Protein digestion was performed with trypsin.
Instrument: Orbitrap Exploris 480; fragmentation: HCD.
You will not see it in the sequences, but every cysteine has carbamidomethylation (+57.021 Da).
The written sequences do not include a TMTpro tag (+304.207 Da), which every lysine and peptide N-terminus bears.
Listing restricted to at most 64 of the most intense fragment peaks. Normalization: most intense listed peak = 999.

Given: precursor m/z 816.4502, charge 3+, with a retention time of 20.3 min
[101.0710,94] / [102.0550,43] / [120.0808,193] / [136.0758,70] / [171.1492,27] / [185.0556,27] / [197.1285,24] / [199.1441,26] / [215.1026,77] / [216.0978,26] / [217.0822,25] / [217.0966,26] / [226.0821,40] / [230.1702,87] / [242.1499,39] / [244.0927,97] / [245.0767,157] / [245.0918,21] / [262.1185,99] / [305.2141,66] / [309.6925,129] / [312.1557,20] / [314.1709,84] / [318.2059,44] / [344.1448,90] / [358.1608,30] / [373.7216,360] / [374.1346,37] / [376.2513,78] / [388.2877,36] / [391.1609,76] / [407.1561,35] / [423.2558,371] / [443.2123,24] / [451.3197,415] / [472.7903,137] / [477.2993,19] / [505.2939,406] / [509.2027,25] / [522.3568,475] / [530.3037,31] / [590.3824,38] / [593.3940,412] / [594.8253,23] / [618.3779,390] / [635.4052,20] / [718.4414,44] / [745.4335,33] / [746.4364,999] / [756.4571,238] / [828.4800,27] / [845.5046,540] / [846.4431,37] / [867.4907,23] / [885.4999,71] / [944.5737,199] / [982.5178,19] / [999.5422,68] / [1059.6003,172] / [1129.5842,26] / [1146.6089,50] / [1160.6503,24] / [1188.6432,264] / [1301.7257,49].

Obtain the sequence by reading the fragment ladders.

The precursor appears at m/z 816.4502 with charge 3+; its neutral mass is 2446.329 Da.

Reading from the C-terminal end, the y series starts at water plus a proton (19.018):
y1 451.3197: +432.3019 = K(+304.21)
y2 522.3568: +71.0371 = A
y3 593.3940: +71.0372 = A
y4 756.4571: +163.0631 = Y
y5 885.4999: +129.0428 = E
y6 999.5422: +114.0423 = N
y7 1146.6089: +147.0667 = F
The gap from the last y ion to the whole peptide (MH+) is 1300.73, which corresponds to a gap, not read here

b series, reading in from the N-terminus, initial value a proton (1.007):
b1 376.2513: +375.2440 = A with the terminal +304.21
b2 505.2939: +129.0426 = E
b3 618.3779: +113.0840 = L/I
b4 746.4364: +128.0585 = Q
b5 845.5046: +99.0682 = V
b6 944.5737: +99.0691 = V
b7 1059.6003: +115.0266 = D
b8 1188.6432: +129.0429 = E
b9 1301.7257: +113.0825 = L/I

AEIQVVDEIFNEYAAK matches; calculated mass 2446.324 Da. The ladders do not distinguish L from I.

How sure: 99%
Labelled peaks: b4 (746.4364) | b5 (845.5046) | y2 (522.3568) | y1 (451.3197) | y3 (593.3940) | b2 (505.2939) | b3 (618.3779) | b8 (1188.6432) | y4 (756.4571) | b6 (944.5737) | immonium F (120.0808) | b7 (1059.6003) | int(DE) (245.0767) | int(FN) (262.1185) | int(NE) (244.0927) | immonium Q (101.0710) | int(VDE) (344.1448) | int(VVD) (314.1709) | b1 (376.2513) | int(VD) (215.1026) | int(FNE) (391.1609) | y5 (885.4999) | immonium Y (136.0758) | y6 (999.5422) | cleaved tag (305.2141) | y7 (1146.6089) | b9 (1301.7257) | a4 (718.4414) | immonium E (102.0550) | int(NE-H2O) (226.0821) | int(IQ) (242.1499) | a3 (590.3824) | int(NEY) (407.1561) | int(DEI) (358.1608) | int(VV-CO) (171.1492) | b5-NH3 (828.4800) | int(NE-CO) (216.0978) | int(VV) (199.1441) | y7-NH3 (1129.5842) | int(DE-CO) (217.0822) | int(VVDE) (443.2123) | a8 (1160.6503) | y5-H2O (867.4907) | y6-NH3 (982.5178) | a2 (477.2993)